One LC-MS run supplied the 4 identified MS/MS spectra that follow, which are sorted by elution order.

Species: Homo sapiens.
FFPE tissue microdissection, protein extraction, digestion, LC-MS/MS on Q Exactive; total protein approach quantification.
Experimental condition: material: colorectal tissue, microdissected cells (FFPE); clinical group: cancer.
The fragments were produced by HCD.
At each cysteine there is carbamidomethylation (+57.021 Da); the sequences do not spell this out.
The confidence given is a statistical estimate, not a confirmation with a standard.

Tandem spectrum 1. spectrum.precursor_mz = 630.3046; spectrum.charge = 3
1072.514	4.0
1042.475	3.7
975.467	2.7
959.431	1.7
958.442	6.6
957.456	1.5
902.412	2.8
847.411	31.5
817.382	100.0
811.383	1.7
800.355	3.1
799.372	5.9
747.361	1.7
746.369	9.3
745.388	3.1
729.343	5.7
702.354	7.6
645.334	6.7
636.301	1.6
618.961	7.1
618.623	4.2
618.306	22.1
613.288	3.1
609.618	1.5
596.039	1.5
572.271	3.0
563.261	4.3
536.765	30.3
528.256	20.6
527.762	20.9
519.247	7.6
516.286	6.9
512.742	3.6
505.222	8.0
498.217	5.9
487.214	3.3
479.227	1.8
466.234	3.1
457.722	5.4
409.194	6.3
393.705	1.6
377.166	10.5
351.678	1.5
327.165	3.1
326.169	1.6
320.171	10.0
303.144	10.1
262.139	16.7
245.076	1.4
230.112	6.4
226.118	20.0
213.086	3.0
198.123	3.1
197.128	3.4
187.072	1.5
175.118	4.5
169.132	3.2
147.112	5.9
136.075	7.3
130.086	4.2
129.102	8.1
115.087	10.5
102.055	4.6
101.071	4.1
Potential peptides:
#1 YRPVEGDPQTQLQDDK 99%
Molecular formula: C80H125N23O30
Peak annotations:
1072.514	4.0 [y(9)]
1042.475	3.7 [n/a]
975.467	2.7 [y(8)]
959.431	1.7 [n/a]
958.442	6.6 [y(8)-NH3]
957.456	1.5 [y(8)-H2O]
902.412	2.8 [n/a]
847.411	31.5 [y(7)]
817.382	100.0 [b(7)]
811.383	1.7 [n/a]
800.355	3.1 [b(7)-NH3]
799.372	5.9 [b(7)-H2O]
747.361	1.7 [n/a]
746.369	9.3 [y(6)]
745.388	3.1 [n/a]
729.343	5.7 [y(6)-NH3]
702.354	7.6 [b(6)]
645.334	6.7 [b(5)]
636.301	1.6 [b(11)^2+]
618.961	7.1 [n/a]
618.623	4.2 [n/a]
618.306	22.1 [y(5)]
613.288	3.1 [n/a]
609.618	1.5 [n/a]
596.039	1.5 [n/a]
572.271	3.0 [b(10)^2+]
563.261	4.3 [b(10)-H2O^2+]
536.765	30.3 [y(9)^2+]
528.256	20.6 [y(9)-NH3^2+]
527.762	20.9 [y(9)-H2O^2+]
519.247	7.6 [n/a]
516.286	6.9 [b(4)]
512.742	3.6 [b(9)-H2O^2+]
505.222	8.0 [y(4)]
498.217	5.9 [int(PVEGD)]
487.214	3.3 [y(4)-H2O]
479.227	1.8 [y(8)-H2O^2+]
466.234	3.1 [n/a]
457.722	5.4 [b(8)^2+]
409.194	6.3 [b(7)^2+]
393.705	1.6 [n/a]
377.166	10.5 [y(3)]
351.678	1.5 [b(6)^2+]
327.165	3.1 [int(PQT)]
326.169	1.6 [int(PVE)]
320.171	10.0 [b(2)]
303.144	10.1 [b(2)-NH3]
262.139	16.7 [y(2)]
245.076	1.4 [n/a]
230.112	6.4 [int(QT)]
226.118	20.0 [int(PQ)]
213.086	3.0 [int(DP)]
198.123	3.1 [int(PQ-CO)]
197.128	3.4 [int(PV)]
187.072	1.5 [int(EG)]
175.118	4.5 [n/a]
169.132	3.2 [int(PV-CO)]
147.112	5.9 [y(1)]
136.075	7.3 [immonium Y]
130.086	4.2 [y(1)-NH3]
129.102	8.1 [y(1)-H2O]
115.087	10.5 [n/a]
102.055	4.6 [immonium E]
101.071	4.1 [immonium Q]

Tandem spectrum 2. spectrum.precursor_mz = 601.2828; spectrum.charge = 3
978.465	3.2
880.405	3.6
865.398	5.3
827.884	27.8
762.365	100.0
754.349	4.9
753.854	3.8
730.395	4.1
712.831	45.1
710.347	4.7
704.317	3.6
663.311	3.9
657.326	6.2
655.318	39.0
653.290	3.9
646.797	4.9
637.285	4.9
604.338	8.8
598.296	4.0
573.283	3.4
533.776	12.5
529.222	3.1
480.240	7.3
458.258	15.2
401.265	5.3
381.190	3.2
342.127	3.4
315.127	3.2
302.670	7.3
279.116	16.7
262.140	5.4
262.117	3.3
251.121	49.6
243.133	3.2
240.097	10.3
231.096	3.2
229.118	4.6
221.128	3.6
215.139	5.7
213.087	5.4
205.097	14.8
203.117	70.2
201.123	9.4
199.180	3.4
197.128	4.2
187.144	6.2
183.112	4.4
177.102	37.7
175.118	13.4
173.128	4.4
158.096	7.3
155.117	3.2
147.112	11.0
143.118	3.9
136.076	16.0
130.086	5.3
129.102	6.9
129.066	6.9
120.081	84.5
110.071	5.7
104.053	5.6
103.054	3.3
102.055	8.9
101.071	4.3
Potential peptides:
#1 FMVDNEAIYDICRR 99%
Molecular formula: C77H120N22O24S2
Peak annotations:
978.465	3.2 [n/a]
880.405	3.6 [n/a]
865.398	5.3 [y(6)-NH3]
827.884	27.8 [y(13)^2+]
762.365	100.0 [y(12)^2+]
754.349	4.9 [y(12)-NH3^2+ iso1]
753.854	3.8 [y(12)-NH3^2+]
730.395	4.1 [n/a]
712.831	45.1 [y(11)^2+]
710.347	4.7 [n/a]
704.317	3.6 [y(11)-NH3^2+]
663.311	3.9 [n/a]
657.326	6.2 [n/a]
655.318	39.0 [y(10)^2+]
653.290	3.9 [n/a]
646.797	4.9 [n/a]
637.285	4.9 [n/a]
604.338	8.8 [y(4)]
598.296	4.0 [y(9)^2+]
573.283	3.4 [n/a]
533.776	12.5 [y(8)^2+]
529.222	3.1 [n/a]
480.240	7.3 [n/a]
458.258	15.2 [n/a]
401.265	5.3 [n/a]
381.190	3.2 [n/a]
342.127	3.4 [n/a]
315.127	3.2 [int(NEA)]
302.670	7.3 [y(4)^2+]
279.116	16.7 [b(2)]
262.140	5.4 [n/a]
262.117	3.3 [n/a]
251.121	49.6 [a(2)]
243.133	3.2 [n/a]
240.097	10.3 [n/a]
231.096	3.2 [n/a]
229.118	4.6 [int(DI)]
221.128	3.6 [n/a]
215.139	5.7 [n/a]
213.087	5.4 [n/a]
205.097	14.8 [n/a]
203.117	70.2 [n/a]
201.123	9.4 [int(DI-CO)]
199.180	3.4 [n/a]
197.128	4.2 [n/a]
187.144	6.2 [n/a]
183.112	4.4 [n/a]
177.102	37.7 [n/a]
175.118	13.4 [y(1)]
173.128	4.4 [n/a]
158.096	7.3 [n/a]
155.117	3.2 [n/a]
147.112	11.0 [n/a]
143.118	3.9 [n/a]
136.076	16.0 [immonium Y]
130.086	5.3 [n/a]
129.102	6.9 [n/a]
129.066	6.9 [n/a]
120.081	84.5 [immonium F]
110.071	5.7 [n/a]
104.053	5.6 [immonium M]
103.054	3.3 [n/a]
102.055	8.9 [immonium E]
101.071	4.3 [n/a]

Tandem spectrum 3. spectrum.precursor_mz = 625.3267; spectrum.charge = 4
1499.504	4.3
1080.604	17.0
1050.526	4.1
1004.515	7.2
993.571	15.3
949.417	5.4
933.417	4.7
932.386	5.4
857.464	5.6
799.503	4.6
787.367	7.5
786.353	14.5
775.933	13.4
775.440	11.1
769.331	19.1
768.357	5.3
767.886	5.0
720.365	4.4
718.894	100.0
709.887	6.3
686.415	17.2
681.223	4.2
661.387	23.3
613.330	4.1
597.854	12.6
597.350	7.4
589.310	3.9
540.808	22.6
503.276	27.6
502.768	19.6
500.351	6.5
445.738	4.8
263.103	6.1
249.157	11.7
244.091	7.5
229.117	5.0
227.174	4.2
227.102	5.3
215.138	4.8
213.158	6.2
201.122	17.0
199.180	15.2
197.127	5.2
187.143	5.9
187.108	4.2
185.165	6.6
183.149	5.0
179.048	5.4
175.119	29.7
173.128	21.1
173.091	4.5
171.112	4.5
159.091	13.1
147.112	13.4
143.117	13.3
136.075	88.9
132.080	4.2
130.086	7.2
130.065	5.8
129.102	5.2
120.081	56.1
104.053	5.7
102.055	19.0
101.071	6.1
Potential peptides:
#1 QLANTEEYIDGALSGHLGEVLIR 99%
Molecular formula: C109H176N30O37
Peak annotations:
1499.504	4.3 [n/a]
1080.604	17.0 [y(10)]
1050.526	4.1 [n/a]
1004.515	7.2 [n/a]
993.571	15.3 [y(9)]
949.417	5.4 [b(8)]
933.417	4.7 [n/a]
932.386	5.4 [b(8)-NH3]
857.464	5.6 [n/a]
799.503	4.6 [y(7)]
787.367	7.5 [n/a]
786.353	14.5 [b(7)]
775.933	13.4 [n/a]
775.440	11.1 [y(15)^2+]
769.331	19.1 [b(7)-NH3]
768.357	5.3 [b(7)-H2O]
767.886	5.0 [n/a]
720.365	4.4 [n/a]
718.894	100.0 [y(14)^2+]
709.887	6.3 [y(14)-H2O^2+]
686.415	17.2 [y(6)]
681.223	4.2 [n/a]
661.387	23.3 [y(13)^2+]
613.330	4.1 [n/a]
597.854	12.6 [n/a]
597.350	7.4 [y(11)^2+]
589.310	3.9 [n/a]
540.808	22.6 [y(10)^2+]
503.276	27.6 [n/a]
502.768	19.6 [n/a]
500.351	6.5 [y(4)]
445.738	4.8 [n/a]
263.103	6.1 [n/a]
249.157	11.7 [n/a]
244.091	7.5 [int(DGA)]
229.117	5.0 [int(ID)]
227.174	4.2 [int(LI)]
227.102	5.3 [n/a]
215.138	4.8 [n/a]
213.158	6.2 [int(VL)]
201.122	17.0 [int(LS)]
199.180	15.2 [int(LI-CO)]
197.127	5.2 [n/a]
187.143	5.9 [n/a]
187.108	4.2 [n/a]
185.165	6.6 [int(VL-CO)]
183.149	5.0 [n/a]
179.048	5.4 [n/a]
175.119	29.7 [y(1)]
173.128	21.1 [int(LS-CO)]
173.091	4.5 [n/a]
171.112	4.5 [int(LG)]
159.091	13.1 [n/a]
147.112	13.4 [n/a]
143.117	13.3 [int(LG-CO)]
136.075	88.9 [immonium Y]
132.080	4.2 [n/a]
130.086	7.2 [n/a]
130.065	5.8 [n/a]
129.102	5.2 [n/a]
120.081	56.1 [n/a]
104.053	5.7 [n/a]
102.055	19.0 [immonium E]
101.071	6.1 [a(1)]

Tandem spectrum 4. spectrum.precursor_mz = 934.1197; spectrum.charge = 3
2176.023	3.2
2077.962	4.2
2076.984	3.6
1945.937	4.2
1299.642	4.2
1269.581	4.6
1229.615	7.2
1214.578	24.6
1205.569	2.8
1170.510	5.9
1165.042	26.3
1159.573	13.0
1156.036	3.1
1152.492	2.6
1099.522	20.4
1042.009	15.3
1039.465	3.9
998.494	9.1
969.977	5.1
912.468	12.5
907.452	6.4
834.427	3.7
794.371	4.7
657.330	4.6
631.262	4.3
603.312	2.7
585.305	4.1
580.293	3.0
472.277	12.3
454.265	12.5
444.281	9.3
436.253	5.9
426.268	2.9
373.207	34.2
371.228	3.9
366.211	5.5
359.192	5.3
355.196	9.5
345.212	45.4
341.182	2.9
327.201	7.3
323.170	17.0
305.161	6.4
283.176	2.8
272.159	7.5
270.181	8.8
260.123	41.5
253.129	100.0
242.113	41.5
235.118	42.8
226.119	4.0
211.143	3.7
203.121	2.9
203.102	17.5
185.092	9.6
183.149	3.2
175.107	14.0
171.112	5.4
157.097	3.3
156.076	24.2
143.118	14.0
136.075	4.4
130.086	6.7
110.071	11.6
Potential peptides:
#1 TTGIVMDSGDGFTHTVPIYEGNALPHA 90%
Molecular formula: C123H186N32O41S
Peak annotations:
2176.023	3.2 [n/a]
2077.962	4.2 [n/a]
2076.984	3.6 [n/a]
1945.937	4.2 [n/a]
1299.642	4.2 [y(25)^2+]
1269.581	4.6 [n/a]
1229.615	7.2 [n/a]
1214.578	24.6 [y(23)^2+]
1205.569	2.8 [y(23)-H2O^2+]
1170.510	5.9 [n/a]
1165.042	26.3 [y(22)^2+]
1159.573	13.0 [n/a]
1156.036	3.1 [y(22)-H2O^2+]
1152.492	2.6 [n/a]
1099.522	20.4 [y(21)^2+]
1042.009	15.3 [y(20)^2+]
1039.465	3.9 [n/a]
998.494	9.1 [y(19)^2+]
969.977	5.1 [y(18)^2+]
912.468	12.5 [y(17)^2+]
907.452	6.4 [n/a]
834.427	3.7 [n/a]
794.371	4.7 [n/a]
657.330	4.6 [n/a]
631.262	4.3 [n/a]
603.312	2.7 [b(6)]
585.305	4.1 [b(6)-H2O]
580.293	3.0 [n/a]
472.277	12.3 [b(5)]
454.265	12.5 [b(5)-H2O]
444.281	9.3 [n/a]
436.253	5.9 [n/a]
426.268	2.9 [n/a]
373.207	34.2 [b(4)]
371.228	3.9 [n/a]
366.211	5.5 [n/a]
359.192	5.3 [n/a]
355.196	9.5 [b(4)-H2O]
345.212	45.4 [n/a]
341.182	2.9 [n/a]
327.201	7.3 [n/a]
323.170	17.0 [n/a]
305.161	6.4 [n/a]
283.176	2.8 [n/a]
272.159	7.5 [n/a]
270.181	8.8 [n/a]
260.123	41.5 [b(3)]
253.129	100.0 [n/a]
242.113	41.5 [b(3)-H2O]
235.118	42.8 [n/a]
226.119	4.0 [n/a]
211.143	3.7 [n/a]
203.121	2.9 [n/a]
203.102	17.5 [b(2)]
185.092	9.6 [b(2)-H2O]
183.149	3.2 [n/a]
175.107	14.0 [a(2)]
171.112	5.4 [int(GI)]
157.097	3.3 [n/a]
156.076	24.2 [n/a]
143.118	14.0 [int(GI-CO)]
136.075	4.4 [immonium Y]
130.086	6.7 [n/a]
110.071	11.6 [immonium H]